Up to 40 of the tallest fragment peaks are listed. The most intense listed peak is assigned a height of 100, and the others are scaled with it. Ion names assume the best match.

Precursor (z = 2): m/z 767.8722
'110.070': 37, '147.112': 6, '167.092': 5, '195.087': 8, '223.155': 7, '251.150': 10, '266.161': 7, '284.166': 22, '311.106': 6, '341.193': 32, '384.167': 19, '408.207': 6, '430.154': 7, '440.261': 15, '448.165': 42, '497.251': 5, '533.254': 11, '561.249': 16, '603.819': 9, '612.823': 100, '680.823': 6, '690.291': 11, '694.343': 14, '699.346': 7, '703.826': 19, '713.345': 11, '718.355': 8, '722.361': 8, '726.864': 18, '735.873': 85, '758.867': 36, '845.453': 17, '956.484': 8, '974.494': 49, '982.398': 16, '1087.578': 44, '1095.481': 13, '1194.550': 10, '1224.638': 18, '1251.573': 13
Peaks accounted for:
147.11: y1 +K
341.19: y3 +GH
440.26: y4 +V
845.45: y7 +YEI
974.49: y8 +E
1087.58: y9 +I
1224.64: y10 +H
612.82: y10^2+
311.11: b2 +M(+15.99)Y
448.17: b3 +H
561.25: b4 +I
690.29: b5 +E
982.40: b7 +YE
1095.48: b8 +I
1194.55: b9 +V
1251.57: b10 +G
266.16: y2-H2O
956.48: y8-H2O
603.82: y10-H2O^2+
384.17: b3-CH4SO
430.15: b3-H2O
497.25: b4-CH4SO
533.25: a4
735.87: parent-CH4SO^2+
758.87: parent-H2O^2+
167.09: internal GH-CO
195.09: internal GH
223.16: internal HI-CO
251.15: internal HI
110.07: immonium H
Top candidate: M(+15.99)YHIEYEIVGHK
Match confidence: 0.99
Close rivals: n/a
Elemental formula: C70H103N17O20S; Monoisotopic mass: 1533.7286 Da; Bonds covered: 9 of 11

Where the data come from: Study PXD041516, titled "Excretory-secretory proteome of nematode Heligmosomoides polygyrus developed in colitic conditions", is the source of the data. The material is from Heligmosomoides polygyrus bakeri. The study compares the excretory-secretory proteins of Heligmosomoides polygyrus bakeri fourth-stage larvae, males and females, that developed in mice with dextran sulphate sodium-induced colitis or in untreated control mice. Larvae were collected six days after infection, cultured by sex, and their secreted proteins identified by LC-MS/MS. The sample: material: excretory-secretory products; time: L4 stage (6 days post infection). The protein sample was treated with trypsin for digestion. The instrument used was LTQ Orbitrap Elite.